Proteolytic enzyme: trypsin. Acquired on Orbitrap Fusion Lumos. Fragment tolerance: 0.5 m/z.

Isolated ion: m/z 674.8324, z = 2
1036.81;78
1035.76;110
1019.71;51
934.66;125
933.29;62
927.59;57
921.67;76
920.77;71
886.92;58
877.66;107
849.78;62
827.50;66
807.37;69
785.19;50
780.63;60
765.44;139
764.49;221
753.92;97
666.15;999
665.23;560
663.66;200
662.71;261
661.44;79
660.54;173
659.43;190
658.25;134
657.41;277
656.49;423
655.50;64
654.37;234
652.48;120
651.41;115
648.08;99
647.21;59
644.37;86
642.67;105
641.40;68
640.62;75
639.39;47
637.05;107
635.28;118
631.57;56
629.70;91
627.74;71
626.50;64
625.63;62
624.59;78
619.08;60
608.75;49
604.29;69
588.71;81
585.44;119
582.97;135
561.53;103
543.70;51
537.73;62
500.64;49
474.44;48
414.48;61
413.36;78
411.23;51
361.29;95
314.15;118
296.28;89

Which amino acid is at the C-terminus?
K, lysine.

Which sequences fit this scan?
ALETGLSDVDNSK
Certainty: almost certain

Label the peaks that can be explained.
ion	m/z
b3-H2O	296.28
b3	314.15
y11 2+	582.97
b6	585.44
b7-H2O	654.37
b7-H2O isotope	655.50
y6-H2O	659.43
p-H2O 2+	666.15
y7	764.49
y7 isotope	765.44
y8	877.66
y9	934.66
y10	1035.76
y10 isotope	1036.81

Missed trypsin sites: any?
Missed cleavages: none.

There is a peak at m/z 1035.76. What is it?
That's y10 at m/z 1035.76, in other words the last 10 residues (TGLSDVDNSK), charge 1+.